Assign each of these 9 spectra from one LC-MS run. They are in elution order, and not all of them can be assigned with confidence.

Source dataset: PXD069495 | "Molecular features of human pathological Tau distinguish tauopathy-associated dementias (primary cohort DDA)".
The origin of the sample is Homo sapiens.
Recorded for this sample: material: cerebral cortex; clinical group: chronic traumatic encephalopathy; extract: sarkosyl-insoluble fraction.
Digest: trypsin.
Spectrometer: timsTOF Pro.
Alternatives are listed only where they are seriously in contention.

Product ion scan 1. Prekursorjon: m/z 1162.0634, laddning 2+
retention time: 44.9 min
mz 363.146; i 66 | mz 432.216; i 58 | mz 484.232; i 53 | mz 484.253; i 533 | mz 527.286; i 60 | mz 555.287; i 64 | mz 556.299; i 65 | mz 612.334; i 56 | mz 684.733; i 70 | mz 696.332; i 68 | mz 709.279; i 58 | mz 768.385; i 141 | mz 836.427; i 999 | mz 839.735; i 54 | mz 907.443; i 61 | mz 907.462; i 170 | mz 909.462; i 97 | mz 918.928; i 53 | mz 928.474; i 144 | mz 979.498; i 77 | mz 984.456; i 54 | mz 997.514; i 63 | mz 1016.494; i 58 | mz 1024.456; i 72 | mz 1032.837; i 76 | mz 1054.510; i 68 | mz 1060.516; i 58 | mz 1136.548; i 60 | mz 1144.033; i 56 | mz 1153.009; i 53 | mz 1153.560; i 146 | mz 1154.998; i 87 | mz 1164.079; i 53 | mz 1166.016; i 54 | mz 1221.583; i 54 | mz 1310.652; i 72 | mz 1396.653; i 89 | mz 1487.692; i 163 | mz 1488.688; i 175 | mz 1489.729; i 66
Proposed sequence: SQTPLSTAAASSQDAAPPSAPPDR
Match confidence: 90%
Error: +1.5 ppm
Explained intensity: 57%
Fragment annotation:
484.253  y4
555.287  y5
836.427  y8
907.462  y9
1221.583  y12
1054.510  y22^2
527.286  b5
928.474  b10
1487.692  b16
768.385  b8-H2O
1488.688  b16+i

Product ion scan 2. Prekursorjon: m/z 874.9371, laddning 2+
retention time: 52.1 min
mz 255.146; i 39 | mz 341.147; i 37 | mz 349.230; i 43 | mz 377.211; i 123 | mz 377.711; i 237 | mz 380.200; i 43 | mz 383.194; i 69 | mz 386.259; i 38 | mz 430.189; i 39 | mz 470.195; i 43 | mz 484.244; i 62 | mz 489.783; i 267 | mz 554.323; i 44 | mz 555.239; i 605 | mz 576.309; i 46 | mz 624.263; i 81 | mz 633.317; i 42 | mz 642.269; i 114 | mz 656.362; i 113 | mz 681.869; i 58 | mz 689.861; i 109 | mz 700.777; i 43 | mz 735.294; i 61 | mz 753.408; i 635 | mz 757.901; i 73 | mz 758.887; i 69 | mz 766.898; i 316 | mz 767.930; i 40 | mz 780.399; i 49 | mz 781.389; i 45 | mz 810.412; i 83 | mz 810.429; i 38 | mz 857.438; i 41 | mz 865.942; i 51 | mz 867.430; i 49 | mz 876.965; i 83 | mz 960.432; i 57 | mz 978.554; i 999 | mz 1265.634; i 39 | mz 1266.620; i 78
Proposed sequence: (ac)-SSPGIDGDPKPPC(pam)LPR
Match confidence: 90%
Error: +1.9 ppm
Explained intensity: 69%
Fragment annotation:
656.362  y5
753.408  y6
978.554  y8
489.783  y8^2
1265.634  y11
633.317  y11^2
689.861  y12^2
766.898  y14^2
810.412  y15^2
484.244  b5
255.146  y2-NH3
757.901  y14-H2O^2
865.942  precursor-H2O^2
383.194  PGID internal
555.239  PGIDGD internal

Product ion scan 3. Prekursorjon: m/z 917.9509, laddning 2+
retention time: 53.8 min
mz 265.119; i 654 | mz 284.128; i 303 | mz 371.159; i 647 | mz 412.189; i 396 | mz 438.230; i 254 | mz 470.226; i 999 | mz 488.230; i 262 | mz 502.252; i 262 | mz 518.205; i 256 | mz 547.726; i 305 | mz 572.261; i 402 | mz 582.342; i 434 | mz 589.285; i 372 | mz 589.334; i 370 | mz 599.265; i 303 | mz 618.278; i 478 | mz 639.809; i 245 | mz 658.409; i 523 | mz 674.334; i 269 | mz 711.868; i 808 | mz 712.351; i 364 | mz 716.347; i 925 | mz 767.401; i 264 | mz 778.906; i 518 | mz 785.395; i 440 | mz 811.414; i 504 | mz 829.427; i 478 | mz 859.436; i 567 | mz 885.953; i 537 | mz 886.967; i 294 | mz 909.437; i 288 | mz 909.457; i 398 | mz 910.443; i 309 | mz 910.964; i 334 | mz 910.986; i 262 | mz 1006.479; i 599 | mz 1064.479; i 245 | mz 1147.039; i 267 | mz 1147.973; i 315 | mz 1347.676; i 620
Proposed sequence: DVSSVEVLM(ox)NYHQGLK
Match confidence: 90%
Error: -3.2 ppm
Explained intensity: 47%
Fragment annotation:
582.342  y5
859.436  y7
1006.479  y8
1347.676  y11
674.334  y11^2
767.401  y13^2
488.230  b5
716.347  b7
829.427  b8
284.128  b3-H2O
371.159  b4-H2O
470.226  b5-H2O
599.265  b6-H2O
811.414  b8-H2O
885.953  precursor-CH4SO^2
909.437  precursor-NH3^2

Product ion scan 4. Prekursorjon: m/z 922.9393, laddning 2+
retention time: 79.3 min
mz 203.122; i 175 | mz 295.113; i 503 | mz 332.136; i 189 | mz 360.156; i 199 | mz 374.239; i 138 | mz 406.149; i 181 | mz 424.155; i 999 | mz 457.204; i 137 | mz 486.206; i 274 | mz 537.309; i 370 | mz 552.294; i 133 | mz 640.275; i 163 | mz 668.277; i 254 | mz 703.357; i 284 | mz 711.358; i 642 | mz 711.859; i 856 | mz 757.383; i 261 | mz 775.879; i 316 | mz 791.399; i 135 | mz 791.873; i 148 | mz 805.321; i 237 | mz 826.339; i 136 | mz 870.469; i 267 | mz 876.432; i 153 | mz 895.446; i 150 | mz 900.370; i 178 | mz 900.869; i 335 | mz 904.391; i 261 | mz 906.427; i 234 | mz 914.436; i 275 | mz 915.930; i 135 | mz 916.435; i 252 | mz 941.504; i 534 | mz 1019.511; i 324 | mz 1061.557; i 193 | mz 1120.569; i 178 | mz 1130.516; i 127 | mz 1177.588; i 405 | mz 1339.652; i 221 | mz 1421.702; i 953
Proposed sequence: M(ox)FEPFGTIDEC(pam)TVLR
Match confidence: 99%
Error: +8.4 ppm
Explained intensity: 55%
Fragment annotation:
791.399  y6
906.427  y7
1019.511  y8
1120.569  y9
1177.588  y10
1421.702  y12
711.358  y12^2
775.879  y13^2
295.113  b2
424.155  b3
668.277  b5
826.339  b7
360.156  b3-CH4SO
406.149  b3-H2O
914.436  precursor-NH3^2
711.859  y12^2+i

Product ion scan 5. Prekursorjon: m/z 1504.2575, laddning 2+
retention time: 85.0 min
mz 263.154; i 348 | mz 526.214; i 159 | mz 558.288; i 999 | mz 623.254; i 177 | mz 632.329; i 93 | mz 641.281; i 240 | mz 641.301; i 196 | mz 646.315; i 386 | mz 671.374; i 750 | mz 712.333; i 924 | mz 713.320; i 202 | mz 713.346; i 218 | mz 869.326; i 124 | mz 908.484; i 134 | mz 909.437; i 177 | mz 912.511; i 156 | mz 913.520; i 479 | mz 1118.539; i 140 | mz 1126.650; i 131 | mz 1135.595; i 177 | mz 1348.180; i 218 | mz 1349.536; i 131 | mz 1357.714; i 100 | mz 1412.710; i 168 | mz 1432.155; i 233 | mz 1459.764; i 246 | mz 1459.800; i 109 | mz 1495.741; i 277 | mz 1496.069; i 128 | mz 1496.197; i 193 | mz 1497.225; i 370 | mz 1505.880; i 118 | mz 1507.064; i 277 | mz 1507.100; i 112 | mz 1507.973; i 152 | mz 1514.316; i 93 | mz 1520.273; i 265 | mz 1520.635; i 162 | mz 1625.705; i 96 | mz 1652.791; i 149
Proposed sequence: SPQAQEAPVNIDEGLTGC(pam)TIQLLPAQDK
Match confidence: 90%
Error: +1.2 ppm
Explained intensity: 42%
Fragment annotation:
558.288  y5
671.374  y6
912.511  y8
1126.650  y10
1357.714  y12
1348.180  y25^2
641.281  b6
712.333  b7
1135.595  b11
1118.539  b11-NH3
1495.741  precursor-NH3^2

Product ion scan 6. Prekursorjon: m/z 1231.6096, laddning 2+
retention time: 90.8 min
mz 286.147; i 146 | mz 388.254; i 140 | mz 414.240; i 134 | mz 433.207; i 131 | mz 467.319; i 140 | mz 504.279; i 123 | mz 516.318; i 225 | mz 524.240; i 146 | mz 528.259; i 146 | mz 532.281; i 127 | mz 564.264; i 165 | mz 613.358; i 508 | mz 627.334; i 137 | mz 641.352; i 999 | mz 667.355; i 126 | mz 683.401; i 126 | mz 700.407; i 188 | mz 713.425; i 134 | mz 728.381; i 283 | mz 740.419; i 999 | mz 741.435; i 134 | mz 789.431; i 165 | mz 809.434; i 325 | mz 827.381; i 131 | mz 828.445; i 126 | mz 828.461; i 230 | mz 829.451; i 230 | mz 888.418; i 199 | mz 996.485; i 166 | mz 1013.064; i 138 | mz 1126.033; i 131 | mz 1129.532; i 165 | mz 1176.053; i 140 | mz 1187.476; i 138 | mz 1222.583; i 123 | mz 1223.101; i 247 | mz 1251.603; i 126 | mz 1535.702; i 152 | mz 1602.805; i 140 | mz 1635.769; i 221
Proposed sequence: LVEEGIVSPSDLDLVM(ox)SEGLGMR
Match confidence: 40%
Lower-ranked matches: LVEEGIVSPSDLDLVMSEGLGM(ox)R 15%
Fragment annotation for the first candidate:
1635.769  y15
996.485  y19^2
528.259  b5
641.352  b6
740.419  b7
809.434  b8-H2O
613.358  a6
1222.583  precursor-H2O^2
1223.101  precursor-NH3^2

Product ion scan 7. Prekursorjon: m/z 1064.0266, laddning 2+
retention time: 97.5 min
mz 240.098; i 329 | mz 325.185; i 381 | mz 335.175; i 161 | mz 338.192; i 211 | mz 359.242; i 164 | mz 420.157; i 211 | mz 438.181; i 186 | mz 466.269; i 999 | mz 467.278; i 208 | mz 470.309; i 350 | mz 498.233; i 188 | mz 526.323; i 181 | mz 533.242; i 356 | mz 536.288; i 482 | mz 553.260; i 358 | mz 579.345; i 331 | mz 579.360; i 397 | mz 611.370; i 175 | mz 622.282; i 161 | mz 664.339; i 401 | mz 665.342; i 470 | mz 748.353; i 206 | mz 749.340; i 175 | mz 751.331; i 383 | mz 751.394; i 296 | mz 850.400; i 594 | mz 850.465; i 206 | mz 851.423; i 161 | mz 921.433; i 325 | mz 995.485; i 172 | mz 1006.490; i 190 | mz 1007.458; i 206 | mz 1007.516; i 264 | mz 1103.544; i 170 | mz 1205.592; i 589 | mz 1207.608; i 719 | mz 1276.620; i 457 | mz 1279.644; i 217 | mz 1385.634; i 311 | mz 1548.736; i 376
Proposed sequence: (ac)-M(ox)FTLAEVASLNDIQPTYR
Match confidence: 90%
Error: +1.5 ppm
Explained intensity: 26%
Fragment annotation:
536.288  y4
664.339  y5
1006.490  y8
622.282  b5
751.331  b6
850.400  b7
921.433  b8
420.157  b3-H2O
533.242  b4-H2O
1103.544  b10-H2O

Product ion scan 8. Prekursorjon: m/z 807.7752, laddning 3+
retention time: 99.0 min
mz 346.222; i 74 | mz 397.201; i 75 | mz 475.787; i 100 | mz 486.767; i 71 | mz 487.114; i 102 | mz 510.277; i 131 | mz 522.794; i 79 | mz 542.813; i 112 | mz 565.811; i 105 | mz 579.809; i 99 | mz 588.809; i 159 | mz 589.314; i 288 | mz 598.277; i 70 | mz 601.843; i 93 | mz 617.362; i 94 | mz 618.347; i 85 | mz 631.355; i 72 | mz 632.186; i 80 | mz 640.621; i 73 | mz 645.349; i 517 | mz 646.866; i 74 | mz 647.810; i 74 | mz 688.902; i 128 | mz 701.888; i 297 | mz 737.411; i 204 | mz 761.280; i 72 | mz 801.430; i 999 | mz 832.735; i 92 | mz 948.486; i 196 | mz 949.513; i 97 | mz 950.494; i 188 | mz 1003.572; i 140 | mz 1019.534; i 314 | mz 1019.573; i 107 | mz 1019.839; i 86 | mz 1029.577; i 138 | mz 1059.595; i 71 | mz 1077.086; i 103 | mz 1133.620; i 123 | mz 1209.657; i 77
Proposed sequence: LASPIHPDVVM(ox)LIAFPGDILMR
Match confidence: 90%
Error: +3.2 ppm
Explained intensity: 47%
Fragment annotation:
801.430  y7
1019.534  y9
510.277  y9^2
1029.577  b10
588.809  b11^2
645.349  b12^2
701.888  b13^2
737.411  b14^2
579.809  b11-H2O^2

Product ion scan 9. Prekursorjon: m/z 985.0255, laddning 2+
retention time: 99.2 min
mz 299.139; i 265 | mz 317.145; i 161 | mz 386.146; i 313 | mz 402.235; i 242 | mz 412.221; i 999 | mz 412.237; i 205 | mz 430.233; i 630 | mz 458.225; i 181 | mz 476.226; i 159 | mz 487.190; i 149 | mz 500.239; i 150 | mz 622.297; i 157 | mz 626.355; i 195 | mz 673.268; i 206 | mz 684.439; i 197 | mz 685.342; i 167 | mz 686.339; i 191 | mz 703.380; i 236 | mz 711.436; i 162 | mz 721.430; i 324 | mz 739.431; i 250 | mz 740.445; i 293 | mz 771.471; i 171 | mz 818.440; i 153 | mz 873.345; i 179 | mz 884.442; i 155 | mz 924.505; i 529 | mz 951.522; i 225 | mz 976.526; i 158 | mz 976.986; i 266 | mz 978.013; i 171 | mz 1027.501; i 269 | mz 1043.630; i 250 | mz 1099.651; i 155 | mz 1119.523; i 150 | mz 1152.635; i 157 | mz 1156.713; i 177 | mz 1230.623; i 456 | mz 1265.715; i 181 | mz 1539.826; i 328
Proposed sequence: SGATIPLVGQDIIDLQTEV
Match confidence: 90%
Error: -2.6 ppm
Explained intensity: 54%
Fragment annotation:
476.226  y4
1230.623  y11
1539.826  y14
317.145  b4
430.233  b5
739.431  b8
924.505  b10
1152.635  b12
1265.715  b13
458.225  y4-H2O
686.339  y6-H2O
299.139  b4-H2O
412.221  b5-H2O
721.430  b8-H2O
402.235  a5
711.436  a8
976.526  precursor-NH3^2